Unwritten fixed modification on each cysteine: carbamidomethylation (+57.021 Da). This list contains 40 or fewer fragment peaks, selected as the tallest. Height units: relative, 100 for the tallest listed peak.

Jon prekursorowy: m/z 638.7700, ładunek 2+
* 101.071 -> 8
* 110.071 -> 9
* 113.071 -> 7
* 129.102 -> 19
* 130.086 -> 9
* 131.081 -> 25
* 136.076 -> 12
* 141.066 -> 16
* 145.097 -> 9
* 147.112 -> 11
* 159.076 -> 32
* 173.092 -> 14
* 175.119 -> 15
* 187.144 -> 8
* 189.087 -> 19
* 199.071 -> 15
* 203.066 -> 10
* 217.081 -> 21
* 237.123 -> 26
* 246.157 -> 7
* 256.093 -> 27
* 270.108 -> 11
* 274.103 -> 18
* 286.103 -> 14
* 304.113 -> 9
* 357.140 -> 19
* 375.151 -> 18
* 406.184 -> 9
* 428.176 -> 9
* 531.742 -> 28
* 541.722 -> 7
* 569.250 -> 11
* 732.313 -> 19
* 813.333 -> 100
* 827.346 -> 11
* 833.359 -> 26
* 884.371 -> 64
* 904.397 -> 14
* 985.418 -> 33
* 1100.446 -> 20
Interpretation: (carb)-DDTAVYYCAR
Chance of being right: 0.90
Other possibilities: none
Molecular formula: C53H77N15O20S | Error: +5.0 ppm | Intensity explained: 10% | Cleavages seen: 5 of 9 | Neutral mass: 1275.525 Da | Residues the ladder does not order: D1-V5
Fragment annotation: y1 = 175.12, y2 = 246.16, y3 = 406.18, y4 = 569.25, y5 = 732.31, immonium Y = 136.08

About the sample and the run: The sample was obtained from Homo sapiens. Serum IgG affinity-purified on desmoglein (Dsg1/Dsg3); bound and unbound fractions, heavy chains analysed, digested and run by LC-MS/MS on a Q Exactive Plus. Recorded for this sample: material: serum antibodies; extract: desmoglein affinity-purified (bound) fraction; method: LC-MS/MS, Q Exactive Plus. Fragmentation used: HCD.